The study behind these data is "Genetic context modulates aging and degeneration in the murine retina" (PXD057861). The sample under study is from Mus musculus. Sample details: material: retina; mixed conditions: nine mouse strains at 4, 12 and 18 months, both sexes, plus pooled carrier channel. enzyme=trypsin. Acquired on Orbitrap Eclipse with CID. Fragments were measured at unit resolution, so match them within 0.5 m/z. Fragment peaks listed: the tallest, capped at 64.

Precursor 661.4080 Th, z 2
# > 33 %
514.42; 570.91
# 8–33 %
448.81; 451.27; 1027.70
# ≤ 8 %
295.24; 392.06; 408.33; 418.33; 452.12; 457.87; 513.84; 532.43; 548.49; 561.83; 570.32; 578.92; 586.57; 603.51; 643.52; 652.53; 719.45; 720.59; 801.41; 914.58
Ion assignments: 295.24 -> y2 +LY | 408.33 -> y3 +L | 719.45 -> y6 +PTL | 418.33 -> b1 +[+304.2071]-I | 603.51 -> b3 +GQ | 914.58 -> b6 +PTL | 1027.70 -> b7 +L | 652.53 -> parent-H2O++ | 720.59 -> y6 13C
Putative peptide: [+304.2071]-IGQPTLLLY
Chance of being right: 0.90
Alternatives: nothing close
Modifications: a TMTpro tag on the N-terminus; Molecular formula: C57[13C]7H105N11[15N]2O16; Theoretical neutral mass: 1320.7978 Da; Precursor error: +2.8 ppm; Explained intensity: 18%; Organism: Mus musculus; Precursor neutral mass: 1320.801 Da; Specificity: one end was not made by the enzyme; Order not shown by the fragments: G2-Q3, P4-L6, L8-Y9